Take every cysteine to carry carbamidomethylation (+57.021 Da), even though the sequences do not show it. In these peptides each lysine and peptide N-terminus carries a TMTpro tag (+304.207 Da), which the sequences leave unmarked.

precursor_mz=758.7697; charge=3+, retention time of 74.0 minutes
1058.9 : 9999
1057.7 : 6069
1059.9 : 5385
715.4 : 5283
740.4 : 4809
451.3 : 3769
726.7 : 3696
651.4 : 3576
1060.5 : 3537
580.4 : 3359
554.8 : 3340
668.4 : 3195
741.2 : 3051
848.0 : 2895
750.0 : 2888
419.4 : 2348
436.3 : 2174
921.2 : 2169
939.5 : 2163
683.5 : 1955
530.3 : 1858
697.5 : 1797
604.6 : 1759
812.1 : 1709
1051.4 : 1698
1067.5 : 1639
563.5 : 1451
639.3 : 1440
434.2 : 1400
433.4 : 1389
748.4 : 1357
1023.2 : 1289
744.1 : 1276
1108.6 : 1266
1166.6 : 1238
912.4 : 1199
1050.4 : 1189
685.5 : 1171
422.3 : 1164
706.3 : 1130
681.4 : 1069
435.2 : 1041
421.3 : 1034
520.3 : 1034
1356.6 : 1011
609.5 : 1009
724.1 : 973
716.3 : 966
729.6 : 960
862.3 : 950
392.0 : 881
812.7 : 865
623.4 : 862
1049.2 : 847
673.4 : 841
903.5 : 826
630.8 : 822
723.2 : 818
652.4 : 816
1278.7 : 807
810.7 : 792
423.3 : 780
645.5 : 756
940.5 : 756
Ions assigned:
451.3 → y1
580.4 → y2
651.4 → y3
939.5 → y5
1067.5 → y6
1166.6 → y7
921.2 → y10^2
434.2 → b1
1108.6 → b4
554.8 → b4^2
604.6 → b5^2
668.4 → b6^2
748.4 → b7^2
812.7 → b8^2
848.0 → b9^2
433.4 → y1-18
652.4 → y3+i
940.5 → y5+i
Putative IDs: {"EKLEVQCQAEK": 0.99}
PTMs: only the fixed ones | Molecular formula: C80[13C]21H171N19[15N]6O30S | Calculated monoisotopic mass: 2273.2871 Da | Mass error: +0.1 ppm | Intensity explained: 29% | Bonds covered: 8 of 10 | Taxon: Homo sapiens

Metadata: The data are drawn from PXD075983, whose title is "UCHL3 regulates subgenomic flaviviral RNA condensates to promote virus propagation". The sample analysed here came from Homo sapiens. Sample conditions: strain: HEK293; material: streptavidin pulldown of cell lysate; extract: biotinylated proteins (BASU proximity labelling, streptavidin enrichment); mixed conditions: ZIKV sfRNA-BoxB or control RNA motif, Zika virus or mock infection. The sample was digested using trypsin. Fragmentation was carried out by CID, with Q Exactive HF as the instrument. Expect fragment mass errors of up to 0.5 m/z.